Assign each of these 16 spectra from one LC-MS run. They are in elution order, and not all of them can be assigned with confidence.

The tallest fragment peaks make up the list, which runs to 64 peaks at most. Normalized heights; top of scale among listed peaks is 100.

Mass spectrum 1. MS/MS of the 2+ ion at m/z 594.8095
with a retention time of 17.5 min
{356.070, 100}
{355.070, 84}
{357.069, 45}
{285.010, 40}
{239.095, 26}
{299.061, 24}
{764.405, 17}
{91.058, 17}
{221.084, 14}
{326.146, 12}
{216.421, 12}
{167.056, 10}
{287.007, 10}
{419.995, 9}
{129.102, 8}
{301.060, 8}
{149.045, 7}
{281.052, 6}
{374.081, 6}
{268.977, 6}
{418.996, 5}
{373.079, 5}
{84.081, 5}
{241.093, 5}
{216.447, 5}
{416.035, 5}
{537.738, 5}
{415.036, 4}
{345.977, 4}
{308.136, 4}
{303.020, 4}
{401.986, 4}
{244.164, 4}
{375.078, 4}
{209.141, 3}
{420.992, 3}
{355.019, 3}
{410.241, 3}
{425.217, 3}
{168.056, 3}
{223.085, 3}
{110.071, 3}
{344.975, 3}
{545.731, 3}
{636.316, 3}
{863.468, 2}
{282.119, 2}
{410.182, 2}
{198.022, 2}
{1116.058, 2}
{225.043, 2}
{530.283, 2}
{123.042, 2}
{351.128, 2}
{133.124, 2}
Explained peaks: no assignments
Top candidate: no peptide assigned

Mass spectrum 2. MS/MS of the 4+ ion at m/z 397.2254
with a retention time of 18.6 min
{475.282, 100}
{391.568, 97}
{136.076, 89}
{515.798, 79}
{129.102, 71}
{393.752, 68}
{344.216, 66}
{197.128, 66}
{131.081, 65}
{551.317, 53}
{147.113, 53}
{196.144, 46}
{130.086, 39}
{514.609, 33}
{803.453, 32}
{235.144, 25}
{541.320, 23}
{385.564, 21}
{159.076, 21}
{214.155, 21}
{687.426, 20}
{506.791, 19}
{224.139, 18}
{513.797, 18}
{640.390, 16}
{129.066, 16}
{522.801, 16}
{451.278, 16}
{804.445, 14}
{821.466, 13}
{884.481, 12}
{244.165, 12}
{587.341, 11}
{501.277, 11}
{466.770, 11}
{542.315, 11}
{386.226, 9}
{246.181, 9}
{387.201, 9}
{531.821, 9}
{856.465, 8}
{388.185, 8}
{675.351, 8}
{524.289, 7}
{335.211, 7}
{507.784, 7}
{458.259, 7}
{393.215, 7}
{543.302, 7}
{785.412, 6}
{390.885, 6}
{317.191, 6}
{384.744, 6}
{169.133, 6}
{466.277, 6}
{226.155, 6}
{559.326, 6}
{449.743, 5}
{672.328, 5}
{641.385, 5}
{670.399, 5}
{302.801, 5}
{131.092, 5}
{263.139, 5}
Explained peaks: no assignments
Top candidate: unidentified

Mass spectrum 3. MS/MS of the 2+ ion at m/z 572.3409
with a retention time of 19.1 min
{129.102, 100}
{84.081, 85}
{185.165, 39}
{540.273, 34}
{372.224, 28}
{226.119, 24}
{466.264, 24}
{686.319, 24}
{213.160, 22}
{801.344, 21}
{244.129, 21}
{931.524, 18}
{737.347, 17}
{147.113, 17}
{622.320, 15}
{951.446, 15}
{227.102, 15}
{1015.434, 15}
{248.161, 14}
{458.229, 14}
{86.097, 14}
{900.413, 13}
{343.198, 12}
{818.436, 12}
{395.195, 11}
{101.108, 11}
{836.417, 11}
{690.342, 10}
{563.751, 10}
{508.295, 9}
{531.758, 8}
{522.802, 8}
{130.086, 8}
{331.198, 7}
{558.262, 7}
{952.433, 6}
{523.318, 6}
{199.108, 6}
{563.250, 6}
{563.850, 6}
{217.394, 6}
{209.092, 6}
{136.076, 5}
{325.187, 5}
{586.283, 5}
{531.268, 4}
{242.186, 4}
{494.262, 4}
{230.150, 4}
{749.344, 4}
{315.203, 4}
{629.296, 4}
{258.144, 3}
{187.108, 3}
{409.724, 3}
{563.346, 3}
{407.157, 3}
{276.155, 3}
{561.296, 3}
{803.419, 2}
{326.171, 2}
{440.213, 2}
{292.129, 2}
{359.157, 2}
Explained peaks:
  84.081 Imm-K-NH3
  86.097 Imm-L/I
  101.108 Imm-K
  129.102 y(1)-H2O
  130.086 y(1)-NH3
  147.113 y(1)
  185.165 a(2)
  213.160 b(2)
  258.144 y(2)-H2O
  276.155 y(2)
  409.724 y(6)++
  466.264 y(7)++
  522.802 y(8)++
  561.296 y(4)
  690.342 y(5)
  818.436 y(6)
  931.524 y(7)
Top candidate: VILKEREEK
Confidence: secure
Likely also present: KDVDGAYM[Oxidation]TK (2+, m/z 572.27): b(2) 244.129, y(2) 248.161, b(3) 343.198, y(3) 395.195, y(4) 558.262, b(6) 586.283, y(5) 629.296, y(6) 686.319, b(7) 749.344, y(7) 801.344, y(8) 900.413, y(9) 1015.434

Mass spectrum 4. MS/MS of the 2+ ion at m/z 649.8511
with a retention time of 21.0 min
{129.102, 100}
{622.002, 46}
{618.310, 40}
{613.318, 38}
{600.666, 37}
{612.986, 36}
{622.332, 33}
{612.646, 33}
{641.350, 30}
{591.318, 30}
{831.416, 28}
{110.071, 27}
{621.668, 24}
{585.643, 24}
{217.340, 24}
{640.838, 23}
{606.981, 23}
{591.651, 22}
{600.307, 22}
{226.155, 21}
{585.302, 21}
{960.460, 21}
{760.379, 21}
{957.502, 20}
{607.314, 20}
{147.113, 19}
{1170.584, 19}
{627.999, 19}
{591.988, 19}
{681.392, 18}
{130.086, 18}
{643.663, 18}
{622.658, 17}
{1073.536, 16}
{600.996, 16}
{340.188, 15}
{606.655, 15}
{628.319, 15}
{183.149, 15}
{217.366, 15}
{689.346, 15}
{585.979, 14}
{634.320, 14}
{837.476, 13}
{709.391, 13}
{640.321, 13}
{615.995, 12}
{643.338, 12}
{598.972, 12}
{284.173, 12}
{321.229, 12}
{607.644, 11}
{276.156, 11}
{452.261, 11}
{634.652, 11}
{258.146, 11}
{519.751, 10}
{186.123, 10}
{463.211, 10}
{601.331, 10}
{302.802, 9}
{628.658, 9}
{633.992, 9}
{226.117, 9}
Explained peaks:
  129.102 y(1)-H2O
  130.086 y(1)-NH3
  147.113 y(1)
  226.155 b(2)
  258.146 y(2)-H2O
  276.156 y(2)
  640.838 parent-H2O++
  641.350 parent-NH3++
  837.476 b(7)
  1073.536 y(9)
  1170.584 y(10)
Top candidate: KPEKEKPEGEK
Confidence: uncertain
Next best: KFLDGIYVSEK (outside chance)

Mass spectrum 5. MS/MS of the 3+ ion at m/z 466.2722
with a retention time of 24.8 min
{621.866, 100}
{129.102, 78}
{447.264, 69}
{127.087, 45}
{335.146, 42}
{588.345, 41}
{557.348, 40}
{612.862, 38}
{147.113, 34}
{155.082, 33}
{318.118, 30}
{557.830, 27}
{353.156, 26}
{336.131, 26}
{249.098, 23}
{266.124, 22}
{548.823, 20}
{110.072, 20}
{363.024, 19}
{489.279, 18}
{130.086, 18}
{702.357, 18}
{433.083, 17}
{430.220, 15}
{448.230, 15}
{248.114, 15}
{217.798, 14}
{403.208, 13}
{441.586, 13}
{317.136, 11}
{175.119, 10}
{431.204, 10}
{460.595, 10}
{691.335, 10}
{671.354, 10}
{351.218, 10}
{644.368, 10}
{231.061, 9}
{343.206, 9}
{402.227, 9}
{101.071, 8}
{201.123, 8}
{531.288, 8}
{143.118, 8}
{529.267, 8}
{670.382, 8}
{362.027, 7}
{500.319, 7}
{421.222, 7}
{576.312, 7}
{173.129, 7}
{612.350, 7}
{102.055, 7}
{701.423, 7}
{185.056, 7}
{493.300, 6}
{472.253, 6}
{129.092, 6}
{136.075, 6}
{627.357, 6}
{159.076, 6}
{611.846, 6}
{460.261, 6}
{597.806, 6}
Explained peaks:
  101.071 Imm-Q
  102.055 Imm-E
  127.087 a(2)
  129.102 y(1)-H2O
  130.086 y(1)-NH3
  147.113 y(1)
  155.082 b(2)
  447.264 y(11)+++
  460.261 parent-H2O+++
  460.595 parent-NH3+++
  500.319 y(8)++
  548.823 y(9)-NH3++
  557.348 y(9)++
  576.312 b(10)++
  612.862 y(10)-H2O++
  621.866 y(10)++
  670.382 y(11)++
Top candidate: GPENTLRVRQVK
Confidence: probable

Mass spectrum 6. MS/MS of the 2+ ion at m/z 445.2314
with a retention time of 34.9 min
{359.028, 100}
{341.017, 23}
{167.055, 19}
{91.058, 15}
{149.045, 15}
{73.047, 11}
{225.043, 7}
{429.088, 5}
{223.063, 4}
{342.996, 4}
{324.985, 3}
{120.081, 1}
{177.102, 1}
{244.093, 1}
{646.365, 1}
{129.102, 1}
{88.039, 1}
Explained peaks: no assignments
Top candidate: unassigned

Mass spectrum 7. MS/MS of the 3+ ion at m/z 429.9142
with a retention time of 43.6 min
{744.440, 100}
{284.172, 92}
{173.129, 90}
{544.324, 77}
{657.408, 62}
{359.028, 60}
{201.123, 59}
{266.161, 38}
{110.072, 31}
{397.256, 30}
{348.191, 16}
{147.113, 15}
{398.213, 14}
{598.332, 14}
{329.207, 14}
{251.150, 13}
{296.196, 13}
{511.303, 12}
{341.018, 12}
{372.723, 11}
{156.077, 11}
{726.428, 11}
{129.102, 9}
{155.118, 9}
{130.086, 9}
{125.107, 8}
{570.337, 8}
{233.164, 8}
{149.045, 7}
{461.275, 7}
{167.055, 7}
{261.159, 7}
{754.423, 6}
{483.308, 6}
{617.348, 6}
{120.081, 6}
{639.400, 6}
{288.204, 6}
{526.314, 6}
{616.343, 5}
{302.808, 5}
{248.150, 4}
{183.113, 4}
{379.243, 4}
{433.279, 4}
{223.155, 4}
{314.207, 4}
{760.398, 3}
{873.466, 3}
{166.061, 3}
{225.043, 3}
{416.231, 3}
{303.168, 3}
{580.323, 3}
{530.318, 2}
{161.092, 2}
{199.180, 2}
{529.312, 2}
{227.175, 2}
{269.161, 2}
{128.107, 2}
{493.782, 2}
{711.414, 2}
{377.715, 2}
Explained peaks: no assignments
Top candidate: no confident match
A peptide near this m/z would explain some peaks: LSIFIHK (2+, m/z 429.27): y(1) 147.113, b(2) 201.123, y(2) 284.172, b(3) 314.207, y(3) 397.256, b(4) 461.275, y(4) 544.324, y(5) 657.408, b(6) 711.414, y(6) 744.440

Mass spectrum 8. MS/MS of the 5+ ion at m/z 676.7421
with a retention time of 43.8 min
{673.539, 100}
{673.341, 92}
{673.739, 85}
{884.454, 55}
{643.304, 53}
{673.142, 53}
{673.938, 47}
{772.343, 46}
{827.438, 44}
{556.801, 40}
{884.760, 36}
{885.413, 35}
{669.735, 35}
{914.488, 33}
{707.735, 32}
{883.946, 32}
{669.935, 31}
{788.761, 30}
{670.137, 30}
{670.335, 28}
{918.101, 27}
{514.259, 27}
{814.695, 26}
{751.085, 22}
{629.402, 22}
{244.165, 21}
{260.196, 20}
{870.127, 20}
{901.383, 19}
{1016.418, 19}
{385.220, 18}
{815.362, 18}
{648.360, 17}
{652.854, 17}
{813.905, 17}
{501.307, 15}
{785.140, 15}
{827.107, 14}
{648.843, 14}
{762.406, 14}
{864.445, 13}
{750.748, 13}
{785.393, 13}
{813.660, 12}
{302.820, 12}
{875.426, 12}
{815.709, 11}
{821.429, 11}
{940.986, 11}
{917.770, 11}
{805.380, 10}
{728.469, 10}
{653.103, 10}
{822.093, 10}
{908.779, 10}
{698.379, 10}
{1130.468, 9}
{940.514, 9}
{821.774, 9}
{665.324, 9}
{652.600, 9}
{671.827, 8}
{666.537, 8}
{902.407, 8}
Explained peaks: no assignments
Top candidate: unidentified

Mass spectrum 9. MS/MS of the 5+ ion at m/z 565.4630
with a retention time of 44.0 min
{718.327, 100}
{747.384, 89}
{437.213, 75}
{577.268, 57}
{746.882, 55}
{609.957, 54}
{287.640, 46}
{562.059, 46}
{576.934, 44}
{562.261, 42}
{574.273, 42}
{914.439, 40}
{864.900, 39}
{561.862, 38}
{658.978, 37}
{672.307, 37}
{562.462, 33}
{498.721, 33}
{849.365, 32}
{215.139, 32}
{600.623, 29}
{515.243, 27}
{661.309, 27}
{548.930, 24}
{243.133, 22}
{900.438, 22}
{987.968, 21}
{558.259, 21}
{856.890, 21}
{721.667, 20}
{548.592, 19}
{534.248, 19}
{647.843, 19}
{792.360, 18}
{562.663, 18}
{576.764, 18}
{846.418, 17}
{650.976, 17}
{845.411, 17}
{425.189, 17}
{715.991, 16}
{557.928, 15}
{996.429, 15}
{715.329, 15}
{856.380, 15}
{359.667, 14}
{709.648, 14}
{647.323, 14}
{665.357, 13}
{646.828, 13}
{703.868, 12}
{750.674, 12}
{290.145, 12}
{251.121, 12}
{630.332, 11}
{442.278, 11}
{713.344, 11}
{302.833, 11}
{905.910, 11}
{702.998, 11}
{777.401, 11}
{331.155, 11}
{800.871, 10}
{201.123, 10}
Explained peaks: no assignments
Top candidate: no peptide assigned

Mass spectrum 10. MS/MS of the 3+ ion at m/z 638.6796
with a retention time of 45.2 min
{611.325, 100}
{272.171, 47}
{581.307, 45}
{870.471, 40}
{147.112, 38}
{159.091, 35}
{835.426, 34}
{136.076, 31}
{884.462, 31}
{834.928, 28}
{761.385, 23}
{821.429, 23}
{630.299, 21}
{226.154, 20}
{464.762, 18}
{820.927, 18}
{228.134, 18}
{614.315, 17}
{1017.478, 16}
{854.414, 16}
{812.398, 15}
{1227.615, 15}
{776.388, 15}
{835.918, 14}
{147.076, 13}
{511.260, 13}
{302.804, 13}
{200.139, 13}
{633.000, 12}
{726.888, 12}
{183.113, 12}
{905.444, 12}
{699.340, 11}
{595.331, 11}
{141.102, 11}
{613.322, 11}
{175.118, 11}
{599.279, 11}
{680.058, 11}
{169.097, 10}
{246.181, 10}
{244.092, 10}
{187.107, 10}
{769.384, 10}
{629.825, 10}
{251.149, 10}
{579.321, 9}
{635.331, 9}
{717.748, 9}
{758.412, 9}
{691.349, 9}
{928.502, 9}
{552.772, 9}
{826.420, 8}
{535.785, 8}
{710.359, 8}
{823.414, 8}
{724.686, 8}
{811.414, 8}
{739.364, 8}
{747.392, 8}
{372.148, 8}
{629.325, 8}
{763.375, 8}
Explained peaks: no assignments
Top candidate: unassigned

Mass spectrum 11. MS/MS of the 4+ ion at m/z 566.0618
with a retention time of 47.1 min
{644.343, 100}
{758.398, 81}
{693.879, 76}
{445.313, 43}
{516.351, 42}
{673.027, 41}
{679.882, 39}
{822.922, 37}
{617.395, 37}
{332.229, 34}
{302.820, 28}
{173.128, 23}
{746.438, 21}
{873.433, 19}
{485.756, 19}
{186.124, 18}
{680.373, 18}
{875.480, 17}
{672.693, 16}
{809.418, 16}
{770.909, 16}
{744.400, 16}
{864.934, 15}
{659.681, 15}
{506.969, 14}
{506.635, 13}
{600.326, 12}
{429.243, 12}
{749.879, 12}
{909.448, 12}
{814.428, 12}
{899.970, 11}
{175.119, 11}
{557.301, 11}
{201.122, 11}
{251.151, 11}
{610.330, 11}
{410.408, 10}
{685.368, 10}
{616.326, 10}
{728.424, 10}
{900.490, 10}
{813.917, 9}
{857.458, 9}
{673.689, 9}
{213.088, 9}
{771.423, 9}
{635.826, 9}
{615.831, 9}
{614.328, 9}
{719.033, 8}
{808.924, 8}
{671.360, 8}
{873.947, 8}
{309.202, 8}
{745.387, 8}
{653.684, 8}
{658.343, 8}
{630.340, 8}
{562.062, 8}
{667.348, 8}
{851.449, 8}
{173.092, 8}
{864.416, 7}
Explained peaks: no assignments
Top candidate: not identified

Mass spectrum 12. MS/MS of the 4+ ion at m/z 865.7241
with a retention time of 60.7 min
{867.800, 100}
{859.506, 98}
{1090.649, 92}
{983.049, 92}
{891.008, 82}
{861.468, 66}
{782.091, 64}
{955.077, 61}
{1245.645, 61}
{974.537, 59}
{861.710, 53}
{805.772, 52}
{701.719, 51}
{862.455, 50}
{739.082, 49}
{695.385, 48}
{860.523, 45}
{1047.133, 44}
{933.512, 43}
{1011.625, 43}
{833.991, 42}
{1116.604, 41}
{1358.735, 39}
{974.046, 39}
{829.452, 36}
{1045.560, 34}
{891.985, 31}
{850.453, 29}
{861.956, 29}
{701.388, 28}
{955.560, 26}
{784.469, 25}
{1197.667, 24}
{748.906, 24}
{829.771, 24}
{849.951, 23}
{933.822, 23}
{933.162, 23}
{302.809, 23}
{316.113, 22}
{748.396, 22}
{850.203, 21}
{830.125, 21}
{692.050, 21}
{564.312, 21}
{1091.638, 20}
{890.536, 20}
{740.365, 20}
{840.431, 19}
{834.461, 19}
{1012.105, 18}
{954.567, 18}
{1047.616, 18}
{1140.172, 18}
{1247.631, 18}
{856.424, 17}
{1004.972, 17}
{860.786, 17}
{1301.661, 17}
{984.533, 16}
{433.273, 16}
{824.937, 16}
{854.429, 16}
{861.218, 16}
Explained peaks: no assignments
Top candidate: no peptide assigned

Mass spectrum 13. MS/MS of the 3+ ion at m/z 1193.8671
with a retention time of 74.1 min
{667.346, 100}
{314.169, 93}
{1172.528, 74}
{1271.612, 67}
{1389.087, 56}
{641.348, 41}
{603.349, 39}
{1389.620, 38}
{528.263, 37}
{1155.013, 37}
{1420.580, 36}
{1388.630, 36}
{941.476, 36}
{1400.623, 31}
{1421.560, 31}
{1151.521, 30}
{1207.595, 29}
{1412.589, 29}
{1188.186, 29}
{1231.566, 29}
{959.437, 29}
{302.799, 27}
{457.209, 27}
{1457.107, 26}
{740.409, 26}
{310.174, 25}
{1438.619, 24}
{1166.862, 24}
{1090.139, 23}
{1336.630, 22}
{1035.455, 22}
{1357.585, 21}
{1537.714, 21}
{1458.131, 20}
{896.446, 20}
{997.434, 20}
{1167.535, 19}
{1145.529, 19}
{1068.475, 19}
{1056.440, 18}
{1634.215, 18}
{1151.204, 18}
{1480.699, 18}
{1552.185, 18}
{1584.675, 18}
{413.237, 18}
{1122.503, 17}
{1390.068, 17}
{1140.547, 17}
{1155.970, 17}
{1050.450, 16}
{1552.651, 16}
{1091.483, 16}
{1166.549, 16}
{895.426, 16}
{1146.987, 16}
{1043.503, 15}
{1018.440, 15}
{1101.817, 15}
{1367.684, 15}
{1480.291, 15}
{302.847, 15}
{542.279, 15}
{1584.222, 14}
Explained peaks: no assignments
Top candidate: unidentified

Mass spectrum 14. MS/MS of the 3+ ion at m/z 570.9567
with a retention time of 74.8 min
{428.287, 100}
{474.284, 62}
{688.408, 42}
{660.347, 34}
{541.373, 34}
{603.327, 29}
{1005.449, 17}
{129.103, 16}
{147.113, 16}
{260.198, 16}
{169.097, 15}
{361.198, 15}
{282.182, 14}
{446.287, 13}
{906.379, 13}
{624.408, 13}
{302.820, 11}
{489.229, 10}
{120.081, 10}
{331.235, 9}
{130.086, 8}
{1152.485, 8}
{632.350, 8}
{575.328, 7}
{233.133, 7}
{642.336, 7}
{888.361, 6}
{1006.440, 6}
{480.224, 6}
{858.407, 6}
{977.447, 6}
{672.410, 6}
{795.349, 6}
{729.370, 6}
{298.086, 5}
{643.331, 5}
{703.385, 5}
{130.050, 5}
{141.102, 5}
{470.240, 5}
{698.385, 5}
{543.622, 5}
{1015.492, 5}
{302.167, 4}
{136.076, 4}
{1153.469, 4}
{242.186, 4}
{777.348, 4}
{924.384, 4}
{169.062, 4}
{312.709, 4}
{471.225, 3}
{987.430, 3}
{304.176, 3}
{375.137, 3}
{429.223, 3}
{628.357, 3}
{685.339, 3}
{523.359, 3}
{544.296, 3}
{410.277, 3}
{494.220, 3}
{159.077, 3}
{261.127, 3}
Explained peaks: no assignments
Top candidate: unknown

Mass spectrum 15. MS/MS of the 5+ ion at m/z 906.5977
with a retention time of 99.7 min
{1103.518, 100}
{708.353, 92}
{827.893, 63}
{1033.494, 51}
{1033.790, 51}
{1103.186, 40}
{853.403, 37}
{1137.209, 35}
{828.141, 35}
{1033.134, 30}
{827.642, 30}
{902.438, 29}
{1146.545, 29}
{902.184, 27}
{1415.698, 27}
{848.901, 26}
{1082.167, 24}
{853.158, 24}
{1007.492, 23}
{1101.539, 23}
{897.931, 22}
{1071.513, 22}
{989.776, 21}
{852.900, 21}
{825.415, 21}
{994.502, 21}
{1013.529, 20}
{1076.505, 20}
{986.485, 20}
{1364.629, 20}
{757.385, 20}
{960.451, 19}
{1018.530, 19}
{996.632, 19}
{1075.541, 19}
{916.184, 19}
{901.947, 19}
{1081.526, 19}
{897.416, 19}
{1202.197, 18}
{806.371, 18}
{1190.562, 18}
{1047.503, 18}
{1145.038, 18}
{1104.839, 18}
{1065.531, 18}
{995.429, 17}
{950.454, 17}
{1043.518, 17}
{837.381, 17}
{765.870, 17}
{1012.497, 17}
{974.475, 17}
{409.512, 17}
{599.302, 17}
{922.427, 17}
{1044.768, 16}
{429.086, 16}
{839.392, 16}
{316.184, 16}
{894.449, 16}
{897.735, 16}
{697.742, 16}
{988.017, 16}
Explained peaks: no assignments
Top candidate: no peptide assigned

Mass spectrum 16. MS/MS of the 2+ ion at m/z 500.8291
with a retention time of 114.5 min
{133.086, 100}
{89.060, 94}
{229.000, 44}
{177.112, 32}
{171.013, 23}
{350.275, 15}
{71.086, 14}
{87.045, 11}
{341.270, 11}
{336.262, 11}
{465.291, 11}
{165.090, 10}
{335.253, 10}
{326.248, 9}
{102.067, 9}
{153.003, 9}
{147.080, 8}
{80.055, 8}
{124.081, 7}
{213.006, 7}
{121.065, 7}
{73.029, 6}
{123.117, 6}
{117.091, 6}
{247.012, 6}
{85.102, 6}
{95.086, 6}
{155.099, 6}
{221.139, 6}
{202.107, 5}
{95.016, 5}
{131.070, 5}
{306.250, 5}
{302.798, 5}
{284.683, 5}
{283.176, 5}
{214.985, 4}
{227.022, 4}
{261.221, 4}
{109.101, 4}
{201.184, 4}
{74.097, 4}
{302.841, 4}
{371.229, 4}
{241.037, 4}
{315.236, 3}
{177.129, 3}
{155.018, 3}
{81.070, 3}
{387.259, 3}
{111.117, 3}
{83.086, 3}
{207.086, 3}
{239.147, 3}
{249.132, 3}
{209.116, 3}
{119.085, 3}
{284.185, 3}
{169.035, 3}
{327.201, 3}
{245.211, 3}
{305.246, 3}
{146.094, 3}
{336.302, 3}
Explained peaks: no assignments
Top candidate: no confident match

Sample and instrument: Origin (species): Mus musculus. Recorded for this sample: strain: NRAS-mutated mouse melanoma cells; material: cultured melanoma cells; medium: HAM F-12 with 10% fetal bovine serum; extract: anti-ARAF immunoprecipitation, on-bead tryptic digest. The digestion used trypsin. Mass spectrometer Q Exactive HF-X, fragmentation HCD.